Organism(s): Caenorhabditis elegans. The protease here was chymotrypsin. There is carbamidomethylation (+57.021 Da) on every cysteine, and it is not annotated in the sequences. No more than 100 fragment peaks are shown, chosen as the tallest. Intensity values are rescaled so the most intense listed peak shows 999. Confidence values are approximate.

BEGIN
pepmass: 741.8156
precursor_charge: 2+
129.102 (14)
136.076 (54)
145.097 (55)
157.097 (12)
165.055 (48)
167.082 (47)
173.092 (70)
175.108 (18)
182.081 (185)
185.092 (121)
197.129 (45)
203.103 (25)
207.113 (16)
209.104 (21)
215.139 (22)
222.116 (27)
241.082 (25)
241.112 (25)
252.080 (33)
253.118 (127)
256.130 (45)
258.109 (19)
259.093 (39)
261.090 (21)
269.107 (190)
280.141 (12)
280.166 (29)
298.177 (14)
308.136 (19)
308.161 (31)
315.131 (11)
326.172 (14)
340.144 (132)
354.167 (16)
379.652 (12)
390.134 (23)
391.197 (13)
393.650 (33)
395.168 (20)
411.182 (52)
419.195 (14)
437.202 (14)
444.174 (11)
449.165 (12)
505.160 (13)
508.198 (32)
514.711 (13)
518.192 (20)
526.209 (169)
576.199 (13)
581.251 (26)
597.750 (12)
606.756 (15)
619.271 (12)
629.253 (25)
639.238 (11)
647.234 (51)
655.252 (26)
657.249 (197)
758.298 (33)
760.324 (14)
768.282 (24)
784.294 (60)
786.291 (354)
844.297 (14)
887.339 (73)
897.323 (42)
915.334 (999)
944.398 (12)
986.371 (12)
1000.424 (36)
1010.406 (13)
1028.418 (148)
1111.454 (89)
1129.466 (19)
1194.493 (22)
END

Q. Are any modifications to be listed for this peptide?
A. Negative.

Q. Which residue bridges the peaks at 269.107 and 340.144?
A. Taking the difference yields 71.037, in agreement with alanine (A), residue mass 71.037.

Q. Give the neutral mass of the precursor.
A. From (m/z − 1.00728) × 2 we get 1481.617 Da.

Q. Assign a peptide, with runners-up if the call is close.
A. MHAADMEEITTAY
Posterior probability: 0.99

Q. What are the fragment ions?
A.
m/z 136.08: imm(Y)
m/z 145.10: TA-CO internal
m/z 173.09: TA internal
m/z 175.11: TT-CO internal
m/z 182.08: y1
m/z 185.09: TT-H2O internal
m/z 197.13: IT-H2O internal
m/z 203.10: TT internal
m/z 209.10: HA internal
m/z 215.14: IT internal
m/z 241.08: EE-H2O internal
m/z 241.11: a2
m/z 253.12: y2
m/z 258.11: AAD internal
m/z 259.09: EE internal
m/z 261.09: ME internal
m/z 269.11: b2
m/z 280.14: HAA internal
m/z 340.14: b3
m/z 354.17: y3
m/z 390.13: MEE internal
m/z 393.65: b7++
m/z 395.17: HAAD internal
m/z 411.18: b4
m/z 437.20: y4-H2O
m/z 449.17: b8-H2O++
m/z 505.16: DMEE internal
m/z 508.20: b5-H2O
m/z 514.71: b9++
m/z 526.21: b5
m/z 606.76: b11-H2O++
m/z 629.25: a6
m/z 639.24: b6-H2O
m/z 657.25: b6
m/z 758.30: a7
m/z 768.28: b7-H2O
m/z 786.29: b7
m/z 887.34: a8
m/z 897.32: b8-H2O
m/z 915.33: b8
m/z 1000.42: a9
m/z 1010.41: b9-H2O
m/z 1028.42: b9
m/z 1111.45: b10-H2O
m/z 1129.47: b10

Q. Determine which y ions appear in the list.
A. y1, y2 and y3.

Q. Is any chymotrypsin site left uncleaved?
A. Missed cleavages: none.

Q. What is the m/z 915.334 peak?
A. m/z 915.334 is assigned as b8, that is, the first 8 residues (MHAADMEE), charge 1+.

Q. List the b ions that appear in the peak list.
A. b2, b3, b4, b5, b6, b7, b8, b9 and b10.